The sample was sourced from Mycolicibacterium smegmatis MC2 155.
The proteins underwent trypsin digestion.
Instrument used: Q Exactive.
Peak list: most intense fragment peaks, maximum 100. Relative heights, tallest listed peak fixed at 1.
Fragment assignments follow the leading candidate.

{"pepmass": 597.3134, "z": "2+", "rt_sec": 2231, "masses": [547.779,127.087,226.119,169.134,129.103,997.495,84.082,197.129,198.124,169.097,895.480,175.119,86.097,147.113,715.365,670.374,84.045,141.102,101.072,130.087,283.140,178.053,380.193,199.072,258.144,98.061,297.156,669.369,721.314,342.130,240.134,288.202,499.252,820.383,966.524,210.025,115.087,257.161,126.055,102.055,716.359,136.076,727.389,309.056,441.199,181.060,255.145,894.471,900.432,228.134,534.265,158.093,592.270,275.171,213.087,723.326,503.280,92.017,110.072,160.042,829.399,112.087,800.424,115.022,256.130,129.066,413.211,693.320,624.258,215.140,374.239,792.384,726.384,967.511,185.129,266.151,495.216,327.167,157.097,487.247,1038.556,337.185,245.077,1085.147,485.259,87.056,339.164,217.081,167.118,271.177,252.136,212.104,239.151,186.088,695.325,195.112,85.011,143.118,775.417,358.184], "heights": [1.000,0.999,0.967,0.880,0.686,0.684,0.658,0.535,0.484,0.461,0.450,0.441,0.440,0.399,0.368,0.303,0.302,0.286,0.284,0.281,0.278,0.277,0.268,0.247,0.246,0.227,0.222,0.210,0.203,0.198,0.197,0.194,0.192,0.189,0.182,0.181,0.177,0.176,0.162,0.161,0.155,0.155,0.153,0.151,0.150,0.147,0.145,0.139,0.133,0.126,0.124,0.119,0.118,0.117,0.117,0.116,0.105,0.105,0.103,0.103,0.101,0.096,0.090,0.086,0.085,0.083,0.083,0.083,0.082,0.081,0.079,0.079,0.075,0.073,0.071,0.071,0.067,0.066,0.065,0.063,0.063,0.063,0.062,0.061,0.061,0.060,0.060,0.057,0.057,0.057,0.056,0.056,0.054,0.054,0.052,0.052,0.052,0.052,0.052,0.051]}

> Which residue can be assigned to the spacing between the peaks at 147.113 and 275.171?
Here the gap is 128.058, a match for glutamine (Q) with its residue mass of 128.059.

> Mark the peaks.
m/z 147.113: y1
m/z 275.171: y2
m/z 374.239: y3
m/z 503.280: y4
m/z 715.365: y6
m/z 358.184: y6^2
m/z 829.399: y7
m/z 900.432: y8
m/z 997.495: y9
m/z 499.252: y9^2
m/z 547.779: y10^2
m/z 197.129: b2
m/z 820.383: b8
m/z 129.103: y1-H2O
m/z 130.087: y1-NH3
m/z 257.161: y2-H2O
m/z 258.144: y2-NH3
m/z 169.134: a2
m/z 792.384: a8
m/z 266.151: PPA internal
m/z 283.140: PAN internal
m/z 342.130: PDE internal
m/z 380.193: PPAN internal
m/z 441.199: PDEV internal
m/z 592.270: PPANPD internal
m/z 624.258: PANPDE internal
m/z 84.045: imm. E-H2O
m/z 84.082: imm. K-NH3
m/z 87.056: imm. N
m/z 101.072: imm. Q
m/z 102.055: imm. E

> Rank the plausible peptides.
VPPANPDEVQK [almost certain]

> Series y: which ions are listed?
y1, y2, y3, y4, y6, y7, y8, y9 and y10.